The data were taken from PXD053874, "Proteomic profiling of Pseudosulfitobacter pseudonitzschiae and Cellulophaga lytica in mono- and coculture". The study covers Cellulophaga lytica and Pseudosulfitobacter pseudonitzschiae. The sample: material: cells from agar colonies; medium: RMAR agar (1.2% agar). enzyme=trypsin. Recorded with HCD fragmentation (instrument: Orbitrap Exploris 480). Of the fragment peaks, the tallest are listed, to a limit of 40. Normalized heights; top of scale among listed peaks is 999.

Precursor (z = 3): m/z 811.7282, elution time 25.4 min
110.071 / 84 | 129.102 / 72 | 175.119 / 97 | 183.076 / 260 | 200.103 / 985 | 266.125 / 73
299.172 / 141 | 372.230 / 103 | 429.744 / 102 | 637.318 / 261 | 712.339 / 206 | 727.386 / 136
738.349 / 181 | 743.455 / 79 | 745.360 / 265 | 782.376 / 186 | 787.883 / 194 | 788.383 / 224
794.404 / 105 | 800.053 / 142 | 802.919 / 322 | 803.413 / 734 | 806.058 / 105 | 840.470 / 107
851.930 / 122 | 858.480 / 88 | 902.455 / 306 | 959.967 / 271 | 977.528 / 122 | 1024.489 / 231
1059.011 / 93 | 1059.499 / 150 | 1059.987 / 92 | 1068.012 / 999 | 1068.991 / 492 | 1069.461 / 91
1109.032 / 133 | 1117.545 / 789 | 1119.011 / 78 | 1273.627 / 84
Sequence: AQVSEDTKVSDWNDDEIGRIR
Conf.: 99%
PTMs: none; Monoisotopic mass: 2432.1568 Da; Error: +2.5 ppm; Share of listed intensity explained: 70%; Cleavages seen: 12 of 20; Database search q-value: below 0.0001; Protein: Small ribosomal subunit protein uS13 (rpsM, F0RF15); Location: 37-57; Protein's organism: Cellulophaga lytica; Precursor neutral mass: 2432.163 Da; Residues whose order the peaks leave open: A1-Q2, S10-D11, W12-D14, E16-I20
Peak annotations: 1068.012 [y18++] | 200.103 [b2] | 1117.545 [y19++] | 902.455 [y15++] | 959.967 [y16++] | 745.360 [y19+++] | 637.318 [y10++] | 183.076 [b2-NH3] | 1024.489 [y17++] | 788.383 [y13++ M+1] | 712.339 [y18+++] | 787.883 [y13++] | 738.349 [y12++] | 1059.499 [y18-NH3++] | 299.172 [b3] | 1109.032 [y19-NH3++] | 851.930 [y14++] | 840.470 [y7-H2O] | 806.058 [p-NH3+++] | 372.230 [y6++] | 429.744 [y7++] | 175.119 [y1] | 858.480 [y7] | 1273.627 [y10] | 743.455 [y6]